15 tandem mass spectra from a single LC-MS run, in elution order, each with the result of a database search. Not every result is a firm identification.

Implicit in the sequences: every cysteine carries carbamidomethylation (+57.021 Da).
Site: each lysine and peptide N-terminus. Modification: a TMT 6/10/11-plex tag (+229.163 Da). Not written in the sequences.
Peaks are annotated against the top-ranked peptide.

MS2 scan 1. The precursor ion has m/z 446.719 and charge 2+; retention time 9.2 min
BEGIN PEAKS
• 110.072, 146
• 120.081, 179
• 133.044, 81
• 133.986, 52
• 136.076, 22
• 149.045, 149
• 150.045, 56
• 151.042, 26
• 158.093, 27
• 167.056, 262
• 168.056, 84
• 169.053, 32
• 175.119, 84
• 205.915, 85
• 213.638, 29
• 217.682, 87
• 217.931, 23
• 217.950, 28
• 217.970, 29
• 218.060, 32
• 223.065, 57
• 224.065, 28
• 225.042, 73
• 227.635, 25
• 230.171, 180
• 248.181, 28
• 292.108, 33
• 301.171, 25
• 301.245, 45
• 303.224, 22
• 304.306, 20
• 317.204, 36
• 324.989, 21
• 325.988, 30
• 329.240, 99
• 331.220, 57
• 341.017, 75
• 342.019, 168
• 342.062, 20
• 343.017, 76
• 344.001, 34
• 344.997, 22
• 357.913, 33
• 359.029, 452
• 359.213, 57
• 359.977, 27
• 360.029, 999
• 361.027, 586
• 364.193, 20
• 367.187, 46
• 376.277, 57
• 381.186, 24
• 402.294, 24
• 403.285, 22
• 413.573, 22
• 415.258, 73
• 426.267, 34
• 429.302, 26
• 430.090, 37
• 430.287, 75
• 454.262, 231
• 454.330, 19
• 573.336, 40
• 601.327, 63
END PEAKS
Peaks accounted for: none
Top candidate: no confident match

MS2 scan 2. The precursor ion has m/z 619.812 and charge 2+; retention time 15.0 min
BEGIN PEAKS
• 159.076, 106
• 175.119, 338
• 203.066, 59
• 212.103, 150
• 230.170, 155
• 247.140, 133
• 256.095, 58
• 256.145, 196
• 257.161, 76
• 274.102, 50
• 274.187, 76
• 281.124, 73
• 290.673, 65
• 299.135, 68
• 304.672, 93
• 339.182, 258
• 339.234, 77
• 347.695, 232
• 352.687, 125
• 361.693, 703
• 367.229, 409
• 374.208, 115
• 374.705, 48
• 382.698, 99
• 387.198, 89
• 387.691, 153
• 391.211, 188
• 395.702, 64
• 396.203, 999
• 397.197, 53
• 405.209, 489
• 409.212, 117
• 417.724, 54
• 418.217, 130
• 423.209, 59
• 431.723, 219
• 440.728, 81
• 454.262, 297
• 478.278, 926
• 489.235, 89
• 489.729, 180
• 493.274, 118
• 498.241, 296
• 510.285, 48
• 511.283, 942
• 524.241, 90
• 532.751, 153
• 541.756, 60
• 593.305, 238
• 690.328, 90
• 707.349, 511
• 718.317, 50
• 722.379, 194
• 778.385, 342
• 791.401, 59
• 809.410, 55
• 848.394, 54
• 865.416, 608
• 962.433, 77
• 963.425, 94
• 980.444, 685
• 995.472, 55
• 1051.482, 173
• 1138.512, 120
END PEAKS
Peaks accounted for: none
Top candidate: no reliable match
Part of the spectrum fits: HSGPNSADSANDGFVR, charge 3, m/z 620.63; its peaks: 175.119 y1+, 274.187 y2+, 454.262 b2+, 478.278 y4+, 511.283 b3+, 593.305 y5+, 707.349 y6+, 722.379 b5+, 778.385 y7+, 809.410 b6+, 865.416 y8+, 980.444 y9+, 995.472 b8+, 1051.482 y10+, 1138.512 y11+

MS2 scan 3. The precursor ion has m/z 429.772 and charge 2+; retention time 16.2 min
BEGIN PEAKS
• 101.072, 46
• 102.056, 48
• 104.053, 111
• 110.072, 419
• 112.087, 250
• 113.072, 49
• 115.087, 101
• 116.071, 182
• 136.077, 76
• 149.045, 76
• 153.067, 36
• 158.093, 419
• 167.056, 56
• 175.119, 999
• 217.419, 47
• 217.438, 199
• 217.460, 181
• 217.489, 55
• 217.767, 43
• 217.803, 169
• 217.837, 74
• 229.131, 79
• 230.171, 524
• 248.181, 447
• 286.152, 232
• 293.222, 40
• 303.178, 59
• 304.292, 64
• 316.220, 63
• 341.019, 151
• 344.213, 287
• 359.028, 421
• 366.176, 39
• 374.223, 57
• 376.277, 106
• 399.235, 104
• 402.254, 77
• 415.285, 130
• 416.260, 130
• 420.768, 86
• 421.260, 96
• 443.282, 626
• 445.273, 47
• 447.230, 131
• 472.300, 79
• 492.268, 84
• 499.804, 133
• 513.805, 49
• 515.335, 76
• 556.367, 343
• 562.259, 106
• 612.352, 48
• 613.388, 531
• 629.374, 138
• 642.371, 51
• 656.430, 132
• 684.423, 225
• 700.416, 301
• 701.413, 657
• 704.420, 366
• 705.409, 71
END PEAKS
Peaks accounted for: none
Top candidate: no reliable match

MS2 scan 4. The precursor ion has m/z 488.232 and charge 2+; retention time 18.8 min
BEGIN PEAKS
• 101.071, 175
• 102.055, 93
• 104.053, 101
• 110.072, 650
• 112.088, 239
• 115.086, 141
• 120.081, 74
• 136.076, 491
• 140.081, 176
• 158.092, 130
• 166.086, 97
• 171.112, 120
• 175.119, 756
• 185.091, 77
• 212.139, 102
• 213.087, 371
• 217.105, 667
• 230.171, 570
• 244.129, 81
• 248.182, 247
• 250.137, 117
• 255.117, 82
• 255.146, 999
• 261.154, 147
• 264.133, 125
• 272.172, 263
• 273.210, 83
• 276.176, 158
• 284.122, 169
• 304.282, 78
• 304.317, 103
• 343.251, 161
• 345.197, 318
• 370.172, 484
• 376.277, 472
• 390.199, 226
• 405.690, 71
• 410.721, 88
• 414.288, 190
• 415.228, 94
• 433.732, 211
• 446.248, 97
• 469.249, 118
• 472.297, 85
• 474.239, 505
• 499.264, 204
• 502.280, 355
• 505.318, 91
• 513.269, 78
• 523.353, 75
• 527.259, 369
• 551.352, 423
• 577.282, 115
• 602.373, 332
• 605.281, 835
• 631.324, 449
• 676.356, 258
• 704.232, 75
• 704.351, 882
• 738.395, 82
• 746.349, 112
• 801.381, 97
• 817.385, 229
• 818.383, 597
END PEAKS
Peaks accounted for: none
Top candidate: unassigned

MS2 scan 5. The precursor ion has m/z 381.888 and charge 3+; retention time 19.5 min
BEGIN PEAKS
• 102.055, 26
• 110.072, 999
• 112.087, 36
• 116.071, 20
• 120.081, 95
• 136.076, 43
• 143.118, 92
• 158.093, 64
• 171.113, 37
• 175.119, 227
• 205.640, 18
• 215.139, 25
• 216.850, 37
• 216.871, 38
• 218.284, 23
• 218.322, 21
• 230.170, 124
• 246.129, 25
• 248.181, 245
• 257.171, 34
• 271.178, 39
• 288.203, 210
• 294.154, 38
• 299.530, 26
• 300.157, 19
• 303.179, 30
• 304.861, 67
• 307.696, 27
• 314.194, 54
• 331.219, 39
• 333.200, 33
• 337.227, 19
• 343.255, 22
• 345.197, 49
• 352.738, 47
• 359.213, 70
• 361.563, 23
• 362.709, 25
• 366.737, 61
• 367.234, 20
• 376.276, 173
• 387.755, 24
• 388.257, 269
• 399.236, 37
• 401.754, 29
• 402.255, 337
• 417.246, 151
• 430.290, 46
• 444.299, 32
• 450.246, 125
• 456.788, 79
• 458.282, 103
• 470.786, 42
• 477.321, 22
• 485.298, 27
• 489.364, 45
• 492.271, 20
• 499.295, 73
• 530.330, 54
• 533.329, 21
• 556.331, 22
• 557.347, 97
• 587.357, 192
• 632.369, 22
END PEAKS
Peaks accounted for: 110.072 immonium H, 175.119 y1+, 450.246 y3+, 230.170 cleaved tag, 458.282 b2+, 557.347 b3+, 120.081 immonium F, 359.213 b1+, 158.093 y1-NH3+, 430.290 a2+, 331.219 a1+, 294.154 y4++, 112.087 immonium R-NH3, 303.179 y2+, 102.055 immonium E
Top candidate: EVVHFQR
Posterior probability: 0.80
Competing matches: none of these [0.20]

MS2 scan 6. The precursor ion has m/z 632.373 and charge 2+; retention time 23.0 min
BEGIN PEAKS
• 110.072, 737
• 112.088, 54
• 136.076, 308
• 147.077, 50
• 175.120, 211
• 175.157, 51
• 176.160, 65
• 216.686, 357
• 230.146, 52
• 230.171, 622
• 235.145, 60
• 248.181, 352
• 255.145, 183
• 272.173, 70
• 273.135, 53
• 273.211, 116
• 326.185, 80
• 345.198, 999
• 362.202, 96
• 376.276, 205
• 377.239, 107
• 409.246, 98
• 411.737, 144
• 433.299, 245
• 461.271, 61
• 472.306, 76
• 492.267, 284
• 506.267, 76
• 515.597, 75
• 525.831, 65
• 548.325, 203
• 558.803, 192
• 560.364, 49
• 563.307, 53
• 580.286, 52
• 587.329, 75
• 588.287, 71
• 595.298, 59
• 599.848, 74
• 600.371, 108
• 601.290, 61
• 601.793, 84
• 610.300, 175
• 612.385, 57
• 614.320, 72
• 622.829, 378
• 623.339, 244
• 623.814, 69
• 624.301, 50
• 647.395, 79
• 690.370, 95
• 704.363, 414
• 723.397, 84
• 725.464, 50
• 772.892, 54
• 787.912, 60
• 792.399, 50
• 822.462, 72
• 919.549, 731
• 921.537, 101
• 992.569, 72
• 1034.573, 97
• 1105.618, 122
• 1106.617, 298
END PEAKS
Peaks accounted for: 345.198 b1+, 110.072 immonium H, 919.549 y8+, 230.171 cleaved tag, 175.120 y1+, 255.145 y2-NH3+, 921.537 b6+, 326.185 y3-NH3+, 992.569 b7+, 272.173 y2+, 461.271 b6++, 112.088 immonium R-NH3
Top candidate: DVVQLHAPR
Posterior probability: 0.25
Competing matches: none of these [0.75]

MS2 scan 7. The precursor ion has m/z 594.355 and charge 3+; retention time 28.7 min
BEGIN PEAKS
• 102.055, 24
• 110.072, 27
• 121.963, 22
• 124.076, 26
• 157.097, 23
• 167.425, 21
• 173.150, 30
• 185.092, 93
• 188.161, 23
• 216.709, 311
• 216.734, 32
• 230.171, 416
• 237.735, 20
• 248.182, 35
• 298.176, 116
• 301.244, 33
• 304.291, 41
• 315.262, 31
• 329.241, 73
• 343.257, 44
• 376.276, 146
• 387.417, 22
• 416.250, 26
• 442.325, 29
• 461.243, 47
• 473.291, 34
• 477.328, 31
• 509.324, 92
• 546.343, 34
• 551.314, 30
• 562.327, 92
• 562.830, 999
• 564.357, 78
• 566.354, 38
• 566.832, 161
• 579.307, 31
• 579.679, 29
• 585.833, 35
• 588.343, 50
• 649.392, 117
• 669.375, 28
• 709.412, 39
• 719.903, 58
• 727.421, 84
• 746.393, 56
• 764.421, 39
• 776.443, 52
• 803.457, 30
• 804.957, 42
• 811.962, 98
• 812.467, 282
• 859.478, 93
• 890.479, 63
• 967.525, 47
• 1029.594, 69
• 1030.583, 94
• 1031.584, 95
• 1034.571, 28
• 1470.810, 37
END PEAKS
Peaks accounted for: 230.171 cleaved tag, 566.832 b6++, 376.276 y1+, 649.392 y3+, 509.324 b5++, 719.903 y8++, 588.343 parent-H2O+++, 343.257 b1+, 764.421 y4+, 315.262 a1+, 669.375 y7++
Top candidate: LTTKDDCLK
Posterior probability: 0.75
Competing matches: none of these [0.25]

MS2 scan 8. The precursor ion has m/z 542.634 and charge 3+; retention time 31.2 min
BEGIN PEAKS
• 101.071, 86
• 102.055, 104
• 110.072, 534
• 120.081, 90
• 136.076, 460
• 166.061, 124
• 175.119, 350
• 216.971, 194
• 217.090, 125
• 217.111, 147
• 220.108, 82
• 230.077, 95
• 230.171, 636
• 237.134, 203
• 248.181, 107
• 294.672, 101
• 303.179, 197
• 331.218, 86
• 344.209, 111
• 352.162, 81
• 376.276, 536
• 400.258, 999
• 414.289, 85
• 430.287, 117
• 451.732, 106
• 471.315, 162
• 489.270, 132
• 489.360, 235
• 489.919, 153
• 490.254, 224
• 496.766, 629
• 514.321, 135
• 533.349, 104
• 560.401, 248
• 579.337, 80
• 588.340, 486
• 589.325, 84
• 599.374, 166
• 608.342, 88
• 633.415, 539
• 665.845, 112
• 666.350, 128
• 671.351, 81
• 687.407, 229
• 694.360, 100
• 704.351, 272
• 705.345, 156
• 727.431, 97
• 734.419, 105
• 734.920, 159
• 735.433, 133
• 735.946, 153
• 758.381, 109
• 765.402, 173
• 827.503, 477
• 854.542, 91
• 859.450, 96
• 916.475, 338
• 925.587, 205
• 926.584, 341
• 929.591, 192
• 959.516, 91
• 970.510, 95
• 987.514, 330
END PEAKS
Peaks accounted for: none
Top candidate: unknown

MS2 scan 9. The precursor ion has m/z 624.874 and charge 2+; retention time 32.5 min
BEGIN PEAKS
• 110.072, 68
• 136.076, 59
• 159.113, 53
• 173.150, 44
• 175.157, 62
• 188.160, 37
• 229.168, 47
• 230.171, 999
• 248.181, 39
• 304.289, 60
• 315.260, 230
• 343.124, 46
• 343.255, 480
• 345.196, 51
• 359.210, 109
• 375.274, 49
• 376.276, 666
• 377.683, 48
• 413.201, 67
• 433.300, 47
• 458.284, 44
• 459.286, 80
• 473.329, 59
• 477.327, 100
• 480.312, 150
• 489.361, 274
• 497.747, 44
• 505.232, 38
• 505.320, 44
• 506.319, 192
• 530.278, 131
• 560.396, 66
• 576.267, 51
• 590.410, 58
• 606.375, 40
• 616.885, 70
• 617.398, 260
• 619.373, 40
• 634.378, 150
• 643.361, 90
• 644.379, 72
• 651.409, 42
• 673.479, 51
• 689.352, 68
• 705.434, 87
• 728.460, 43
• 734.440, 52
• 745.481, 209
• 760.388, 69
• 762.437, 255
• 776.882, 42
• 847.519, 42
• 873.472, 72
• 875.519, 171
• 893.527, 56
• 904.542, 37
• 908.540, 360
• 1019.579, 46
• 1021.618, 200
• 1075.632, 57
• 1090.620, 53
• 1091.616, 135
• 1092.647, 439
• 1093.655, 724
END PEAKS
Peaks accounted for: 230.171 cleaved tag, 376.276 y1+, 489.361 y2+, 873.472 b6+, 760.388 b5+, 689.352 b4+, 560.396 y3+, 673.479 y4+, 576.267 b3+, 345.196 b1+, 505.232 b2+, 904.542 y6+
Top candidate: DCALAIK
Posterior probability: 0.80
Competing matches: none of these [0.20]

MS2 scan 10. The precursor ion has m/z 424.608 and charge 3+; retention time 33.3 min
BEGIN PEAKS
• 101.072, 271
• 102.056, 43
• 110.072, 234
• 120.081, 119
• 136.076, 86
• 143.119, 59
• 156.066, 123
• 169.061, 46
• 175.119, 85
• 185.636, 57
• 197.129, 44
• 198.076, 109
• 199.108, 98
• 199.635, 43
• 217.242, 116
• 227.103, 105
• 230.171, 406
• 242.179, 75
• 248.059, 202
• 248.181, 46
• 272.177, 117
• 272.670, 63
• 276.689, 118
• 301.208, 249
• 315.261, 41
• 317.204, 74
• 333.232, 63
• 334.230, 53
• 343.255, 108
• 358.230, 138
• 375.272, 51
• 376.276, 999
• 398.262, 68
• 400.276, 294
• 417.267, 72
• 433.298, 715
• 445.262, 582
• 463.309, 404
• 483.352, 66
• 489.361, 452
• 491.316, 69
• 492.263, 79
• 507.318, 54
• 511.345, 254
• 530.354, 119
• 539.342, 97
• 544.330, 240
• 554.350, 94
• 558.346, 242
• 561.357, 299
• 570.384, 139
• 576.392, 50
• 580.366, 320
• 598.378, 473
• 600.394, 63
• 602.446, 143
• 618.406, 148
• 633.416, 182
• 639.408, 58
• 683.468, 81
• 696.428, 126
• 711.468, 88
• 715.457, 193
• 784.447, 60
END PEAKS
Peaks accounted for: 376.276 y1+, 230.171 cleaved tag, 463.309 y2+, 101.072 immonium Q, 511.345 b3+, 301.208 b1+, 633.416 y4+, 696.428 b5+, 398.262 b2+, 483.352 a3+, 639.408 b4+, 576.392 y3+
Top candidate: APIQGLSK
Posterior probability: 0.95
Calculated mass: 1270.8015 Da
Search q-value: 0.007

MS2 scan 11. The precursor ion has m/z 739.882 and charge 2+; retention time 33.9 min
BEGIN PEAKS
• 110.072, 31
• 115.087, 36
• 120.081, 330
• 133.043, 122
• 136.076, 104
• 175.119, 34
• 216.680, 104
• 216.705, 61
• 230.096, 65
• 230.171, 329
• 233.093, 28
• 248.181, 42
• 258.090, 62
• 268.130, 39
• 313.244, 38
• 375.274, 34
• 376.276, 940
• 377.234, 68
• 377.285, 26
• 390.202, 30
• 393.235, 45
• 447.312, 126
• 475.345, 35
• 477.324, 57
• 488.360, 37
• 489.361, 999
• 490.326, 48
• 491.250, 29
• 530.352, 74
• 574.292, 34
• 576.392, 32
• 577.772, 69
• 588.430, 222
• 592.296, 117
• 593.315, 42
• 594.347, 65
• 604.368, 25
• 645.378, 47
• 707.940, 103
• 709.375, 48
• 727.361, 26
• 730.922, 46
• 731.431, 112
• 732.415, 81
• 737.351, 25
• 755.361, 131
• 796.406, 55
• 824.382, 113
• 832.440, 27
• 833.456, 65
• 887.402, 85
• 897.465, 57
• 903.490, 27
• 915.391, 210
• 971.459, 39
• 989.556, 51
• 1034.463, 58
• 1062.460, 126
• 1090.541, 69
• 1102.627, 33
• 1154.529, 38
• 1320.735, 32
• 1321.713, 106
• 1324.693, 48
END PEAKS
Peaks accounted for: none
Top candidate: unidentified
Part of the spectrum fits: CTTYCFPCTSDM(+15.99)AK, charge 3, m/z 739.34; its peaks: 376.276 y1+, 447.312 y2+, 491.250 b2+, 592.296 b3+, 594.347 y3+, 709.375 y4+, 755.361 b4+, 796.406 y5+, 915.391 b5+, 1062.460 b6+

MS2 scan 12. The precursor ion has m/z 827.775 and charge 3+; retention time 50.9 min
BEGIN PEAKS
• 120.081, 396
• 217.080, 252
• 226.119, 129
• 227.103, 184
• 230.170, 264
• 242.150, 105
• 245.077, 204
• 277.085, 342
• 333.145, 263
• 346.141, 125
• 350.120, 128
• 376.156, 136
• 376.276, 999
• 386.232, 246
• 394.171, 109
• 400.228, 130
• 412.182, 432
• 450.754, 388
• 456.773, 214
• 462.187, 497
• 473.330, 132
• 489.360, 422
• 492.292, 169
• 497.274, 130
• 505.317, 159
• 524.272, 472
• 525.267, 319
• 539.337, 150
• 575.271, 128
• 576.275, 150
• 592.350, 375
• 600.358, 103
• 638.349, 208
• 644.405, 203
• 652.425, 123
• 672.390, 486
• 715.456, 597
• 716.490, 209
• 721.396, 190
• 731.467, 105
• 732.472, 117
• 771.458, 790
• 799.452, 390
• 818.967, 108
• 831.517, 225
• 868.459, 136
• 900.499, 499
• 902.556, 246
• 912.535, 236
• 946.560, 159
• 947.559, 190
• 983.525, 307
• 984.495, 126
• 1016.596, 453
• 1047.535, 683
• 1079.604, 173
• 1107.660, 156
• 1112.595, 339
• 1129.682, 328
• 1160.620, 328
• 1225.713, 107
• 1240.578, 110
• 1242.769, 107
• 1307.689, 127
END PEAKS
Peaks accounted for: none
Top candidate: no reliable match

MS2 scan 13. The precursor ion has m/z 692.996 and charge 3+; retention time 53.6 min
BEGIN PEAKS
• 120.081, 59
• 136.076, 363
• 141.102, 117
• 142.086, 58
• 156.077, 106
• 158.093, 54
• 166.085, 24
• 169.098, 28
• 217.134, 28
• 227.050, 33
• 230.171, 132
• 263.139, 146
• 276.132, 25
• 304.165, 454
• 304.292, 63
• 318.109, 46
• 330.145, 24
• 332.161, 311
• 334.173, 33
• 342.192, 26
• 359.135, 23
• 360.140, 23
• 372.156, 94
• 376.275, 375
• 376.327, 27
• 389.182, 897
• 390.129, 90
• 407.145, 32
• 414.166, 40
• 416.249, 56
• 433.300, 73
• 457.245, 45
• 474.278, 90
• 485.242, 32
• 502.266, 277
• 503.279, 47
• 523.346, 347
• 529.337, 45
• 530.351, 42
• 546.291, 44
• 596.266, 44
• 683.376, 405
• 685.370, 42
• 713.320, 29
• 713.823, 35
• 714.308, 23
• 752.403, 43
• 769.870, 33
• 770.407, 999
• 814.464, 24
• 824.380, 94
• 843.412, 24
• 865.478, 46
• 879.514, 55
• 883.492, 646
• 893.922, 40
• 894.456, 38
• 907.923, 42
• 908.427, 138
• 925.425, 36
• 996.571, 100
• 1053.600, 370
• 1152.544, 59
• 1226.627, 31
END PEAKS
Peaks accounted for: none
Top candidate: no reliable match

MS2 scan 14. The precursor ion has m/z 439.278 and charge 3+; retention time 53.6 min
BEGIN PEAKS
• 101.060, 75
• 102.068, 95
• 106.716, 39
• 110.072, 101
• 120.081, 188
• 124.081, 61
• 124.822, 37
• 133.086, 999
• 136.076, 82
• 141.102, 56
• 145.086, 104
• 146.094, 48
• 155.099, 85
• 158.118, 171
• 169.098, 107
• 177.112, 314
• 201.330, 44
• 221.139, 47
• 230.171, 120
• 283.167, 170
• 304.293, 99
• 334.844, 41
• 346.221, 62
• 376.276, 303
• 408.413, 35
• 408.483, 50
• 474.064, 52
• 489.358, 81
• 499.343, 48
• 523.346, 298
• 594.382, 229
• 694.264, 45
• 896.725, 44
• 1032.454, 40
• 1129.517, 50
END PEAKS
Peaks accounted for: none
Top candidate: no peptide assigned

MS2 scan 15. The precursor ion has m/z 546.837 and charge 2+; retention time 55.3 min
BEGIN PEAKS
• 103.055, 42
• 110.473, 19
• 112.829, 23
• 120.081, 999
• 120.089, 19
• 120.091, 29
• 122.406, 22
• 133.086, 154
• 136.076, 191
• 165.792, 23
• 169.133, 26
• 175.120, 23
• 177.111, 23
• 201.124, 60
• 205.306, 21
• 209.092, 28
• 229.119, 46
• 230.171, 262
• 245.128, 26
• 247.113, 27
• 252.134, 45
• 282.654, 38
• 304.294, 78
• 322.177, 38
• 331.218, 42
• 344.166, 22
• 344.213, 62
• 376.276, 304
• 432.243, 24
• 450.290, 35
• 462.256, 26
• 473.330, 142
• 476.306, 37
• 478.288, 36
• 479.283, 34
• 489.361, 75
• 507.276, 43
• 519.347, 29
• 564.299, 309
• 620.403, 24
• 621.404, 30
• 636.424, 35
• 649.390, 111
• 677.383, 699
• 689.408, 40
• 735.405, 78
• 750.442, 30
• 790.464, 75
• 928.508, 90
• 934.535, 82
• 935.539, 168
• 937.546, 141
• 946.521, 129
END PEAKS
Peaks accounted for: none
Top candidate: no peptide assigned

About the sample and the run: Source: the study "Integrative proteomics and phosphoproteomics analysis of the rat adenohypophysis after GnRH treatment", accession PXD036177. Biological source: Rattus norvegicus. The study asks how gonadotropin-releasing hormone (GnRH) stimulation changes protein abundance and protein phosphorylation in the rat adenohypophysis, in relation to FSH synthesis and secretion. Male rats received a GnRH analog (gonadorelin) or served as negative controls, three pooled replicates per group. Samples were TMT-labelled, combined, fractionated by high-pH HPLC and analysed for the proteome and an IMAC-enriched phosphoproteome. Sample conditions: material: adenohypophysis; multiplexed conditions: negative control and GnRH (gonadorelin) treated. Digestion was done with trypsin. Recorded with HCD fragmentation (instrument: Q Exactive HF).